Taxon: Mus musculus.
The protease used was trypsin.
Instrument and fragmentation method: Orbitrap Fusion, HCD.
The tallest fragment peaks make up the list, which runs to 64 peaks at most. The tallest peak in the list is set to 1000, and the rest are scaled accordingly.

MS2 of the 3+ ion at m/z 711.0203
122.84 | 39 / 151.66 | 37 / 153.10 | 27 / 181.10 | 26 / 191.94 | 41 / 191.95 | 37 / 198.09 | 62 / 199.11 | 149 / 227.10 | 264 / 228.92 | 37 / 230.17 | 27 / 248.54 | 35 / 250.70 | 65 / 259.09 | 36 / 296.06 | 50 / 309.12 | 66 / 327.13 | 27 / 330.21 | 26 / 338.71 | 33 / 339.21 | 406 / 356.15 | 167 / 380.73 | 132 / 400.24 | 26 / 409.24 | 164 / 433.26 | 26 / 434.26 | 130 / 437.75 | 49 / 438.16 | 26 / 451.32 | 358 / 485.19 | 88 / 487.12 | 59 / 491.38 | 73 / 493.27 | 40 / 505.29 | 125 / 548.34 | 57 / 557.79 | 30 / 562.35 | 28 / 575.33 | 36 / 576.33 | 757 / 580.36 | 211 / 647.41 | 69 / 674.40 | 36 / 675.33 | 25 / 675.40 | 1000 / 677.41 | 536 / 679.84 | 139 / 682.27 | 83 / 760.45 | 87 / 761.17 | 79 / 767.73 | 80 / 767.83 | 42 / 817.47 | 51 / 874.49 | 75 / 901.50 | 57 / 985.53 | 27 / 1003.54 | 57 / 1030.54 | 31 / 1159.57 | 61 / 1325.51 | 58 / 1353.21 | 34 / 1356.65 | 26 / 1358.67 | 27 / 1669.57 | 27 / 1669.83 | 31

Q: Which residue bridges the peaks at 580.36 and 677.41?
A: The residue matching the gap of 97.05 is proline (P), residue mass 97.05.

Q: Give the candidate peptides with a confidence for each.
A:
1. [TMTpro]-EAAVPEEEGGT[Phospho]PEK[TMTpro], almost certain, 99%

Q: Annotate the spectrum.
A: 451.32: y1 +K[TMTpro] | 580.36: y2 +E | 677.41: y3 +P | 339.21: y3 2+ | 434.26: b1 +[TMTpro]-E | 505.29: b2 +A | 576.33: b3 +A | 675.40: b4 +V | 901.50: b6 +PE | 1030.54: b7 +E | 562.35: y2-H2O | 330.21: y3-H2O 2+ | 760.45: y4-H3PO4 | 380.73: y4-H3PO4 2+ | 817.47: y5-H3PO4 | 409.24: y5-H3PO4 2+ | 874.49: y6-H3PO4 | 437.75: y6-H3PO4 2+ | 1003.54: y7-H3PO4 | 1358.67: y10-H3PO4 | 679.84: y10-H3PO4 2+ | 1356.65: b11-H3PO4 | 548.34: a3 | 647.41: a4 | 199.11: internal-PE-CO | 227.10: internal-PE | 259.09: internal-EE | 296.06: internal-GGT[Phospho] | 356.15: internal-PEE | 485.19: internal-PEEE